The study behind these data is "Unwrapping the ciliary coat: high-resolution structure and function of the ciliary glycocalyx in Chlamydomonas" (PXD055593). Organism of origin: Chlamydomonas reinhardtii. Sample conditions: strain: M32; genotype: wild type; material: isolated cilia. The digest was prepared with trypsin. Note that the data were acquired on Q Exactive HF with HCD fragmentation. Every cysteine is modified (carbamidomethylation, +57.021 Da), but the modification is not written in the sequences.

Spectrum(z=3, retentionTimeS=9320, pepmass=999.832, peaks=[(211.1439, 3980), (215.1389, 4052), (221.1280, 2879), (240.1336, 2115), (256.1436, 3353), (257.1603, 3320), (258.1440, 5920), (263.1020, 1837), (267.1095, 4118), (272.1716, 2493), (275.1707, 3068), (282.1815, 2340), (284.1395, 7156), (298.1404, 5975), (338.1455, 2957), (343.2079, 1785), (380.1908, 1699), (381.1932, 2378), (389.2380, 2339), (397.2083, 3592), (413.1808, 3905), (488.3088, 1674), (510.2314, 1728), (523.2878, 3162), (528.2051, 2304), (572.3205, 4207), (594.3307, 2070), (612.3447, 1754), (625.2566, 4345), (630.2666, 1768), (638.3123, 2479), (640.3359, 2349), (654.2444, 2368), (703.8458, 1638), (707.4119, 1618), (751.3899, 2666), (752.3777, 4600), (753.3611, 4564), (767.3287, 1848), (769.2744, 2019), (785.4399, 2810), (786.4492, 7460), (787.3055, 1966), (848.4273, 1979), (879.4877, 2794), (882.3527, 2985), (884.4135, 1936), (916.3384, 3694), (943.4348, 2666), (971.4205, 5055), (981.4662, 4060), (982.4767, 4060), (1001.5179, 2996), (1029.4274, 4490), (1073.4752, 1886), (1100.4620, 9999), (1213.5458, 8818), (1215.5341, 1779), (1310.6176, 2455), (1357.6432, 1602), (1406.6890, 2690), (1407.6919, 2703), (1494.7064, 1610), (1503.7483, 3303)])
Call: AIFDSNDAHELPLAPPWEDKLDTFQK
Estimated confidence: probable
PTMs: none | Formula: C137H201N33O43 | Calculated monoisotopic mass: 2996.4556 Da | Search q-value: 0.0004 | Measured neutral mass: 2996.474 Da
Ions assigned: 275.1707 = y2 +QK, 523.2878 = y4 +TF, 638.3123 = y5 +D, 751.3899 = y6 +L, 879.4877 = y7 +K, 1406.6890 = y11, 703.8458 = y11^2, 1503.7483 = y12 +P, 752.3777 = y12^2, 971.4205 = b9, 1100.4620 = b10 +E, 1213.5458 = b11 +L, 1310.6176 = b12 +P, 1494.7064 = b14 +LA, 257.1603 = y2-H2O, 258.1440 = y2-NH3, 282.1815 = internal-PLA, 338.1455 = internal-AHE, 380.1908 = internal-HEL, 381.1932 = internal-PPW, 413.1808 = internal-PWE, 510.2314 = internal-PPWE, 528.2051 = internal-PWED, 625.2566 = internal-PPWED, 1407.6919 = y11 isotope